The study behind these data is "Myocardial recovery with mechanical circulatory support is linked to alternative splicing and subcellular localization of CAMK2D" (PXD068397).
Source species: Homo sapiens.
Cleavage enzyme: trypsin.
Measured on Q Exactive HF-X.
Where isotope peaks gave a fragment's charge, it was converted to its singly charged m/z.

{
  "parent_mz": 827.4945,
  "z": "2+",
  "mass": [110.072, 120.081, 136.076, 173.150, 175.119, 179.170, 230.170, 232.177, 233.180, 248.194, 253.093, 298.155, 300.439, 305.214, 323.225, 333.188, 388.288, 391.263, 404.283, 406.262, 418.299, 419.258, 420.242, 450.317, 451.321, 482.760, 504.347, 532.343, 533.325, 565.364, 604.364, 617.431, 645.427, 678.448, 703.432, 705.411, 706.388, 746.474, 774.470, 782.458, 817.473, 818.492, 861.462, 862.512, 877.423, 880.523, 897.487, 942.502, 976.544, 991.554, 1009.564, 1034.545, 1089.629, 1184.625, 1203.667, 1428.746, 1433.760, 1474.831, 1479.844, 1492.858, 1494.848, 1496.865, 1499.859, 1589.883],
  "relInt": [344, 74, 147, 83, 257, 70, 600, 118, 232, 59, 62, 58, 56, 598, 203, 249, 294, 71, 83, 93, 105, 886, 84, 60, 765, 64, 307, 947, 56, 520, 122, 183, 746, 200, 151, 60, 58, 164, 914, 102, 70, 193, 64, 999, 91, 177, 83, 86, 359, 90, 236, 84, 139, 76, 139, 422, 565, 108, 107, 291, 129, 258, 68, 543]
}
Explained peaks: 451.321 y_1 +K[TMTpro], 565.364 y_2 +N, 678.448 y_3 +L, 880.523 y_4 +W[Oxidation], 1009.564 y_5 +E, 419.258 b_1 +[TMTpro]-N, 532.343 b_2 +L, 645.427 b_3 +I, 774.470 b_4 +E, 976.544 b_5 +W[Oxidation], 1089.629 b_6 +L, 1203.667 b_7 +N, 862.512 y_4-H2O, 991.554 y_5-H2O, 391.263 a_1, 504.347 a_2, 617.431 a_3, 746.474 a_4, 818.492 prec-H2O²⁺, 305.214 tag ion
Putative peptide: [TMTpro]-NLIEW[Oxidation]LNK[TMTpro]
Confidence: 90%
Alternative assignments: none close
Formula: C64[13C]14H126N14[15N]4O20
Error: -0.1 ppm
Intensity explained: 55%
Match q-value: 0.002
Protein's organism: Homo sapiens
Measured neutral mass: 1652.974 Da
Order not fixed by the main ion series: none